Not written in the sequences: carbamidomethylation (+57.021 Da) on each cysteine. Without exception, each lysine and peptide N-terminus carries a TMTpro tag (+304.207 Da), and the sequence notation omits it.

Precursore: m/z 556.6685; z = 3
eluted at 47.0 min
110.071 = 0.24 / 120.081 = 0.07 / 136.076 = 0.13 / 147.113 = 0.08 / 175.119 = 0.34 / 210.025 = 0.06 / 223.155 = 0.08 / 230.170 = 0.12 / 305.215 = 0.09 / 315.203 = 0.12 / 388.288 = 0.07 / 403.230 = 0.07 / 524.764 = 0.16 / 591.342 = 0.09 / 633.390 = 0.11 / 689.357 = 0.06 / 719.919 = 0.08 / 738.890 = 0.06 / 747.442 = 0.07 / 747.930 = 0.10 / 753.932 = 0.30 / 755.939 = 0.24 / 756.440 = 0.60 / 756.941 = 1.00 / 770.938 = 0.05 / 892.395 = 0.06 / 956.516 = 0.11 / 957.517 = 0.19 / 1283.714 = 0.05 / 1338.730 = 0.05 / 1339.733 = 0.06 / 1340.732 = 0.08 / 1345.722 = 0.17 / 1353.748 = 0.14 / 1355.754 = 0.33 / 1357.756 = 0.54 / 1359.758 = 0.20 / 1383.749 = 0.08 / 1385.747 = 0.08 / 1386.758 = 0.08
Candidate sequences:
1. TGQIKEVER (prob. 0.90)
Elemental formula: C60[13C]14H128N16[15N]4O22 | Monoisotopic mass: 1666.9863 Da | Error: -1.6 ppm | Cleavages seen: 3 of 8 | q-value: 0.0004 | Observed mass: 1666.984 Da | Stretches of unproven order: T1-Q3, I4-E6, V7-E8
Labelled peaks:
* 175.119 = y1+
* 633.390 = b6++
* 305.215 = tag ion
* 591.342 = b3+
* 747.442 = b8++
* 403.230 = y3+

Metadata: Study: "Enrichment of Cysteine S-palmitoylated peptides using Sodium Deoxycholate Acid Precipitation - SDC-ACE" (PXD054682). Species listed for the study: Acyrthosiphon pisum and Mus musculus. Proteins were proteolysed with trypsin. The peptide ions were fragmented by HCD.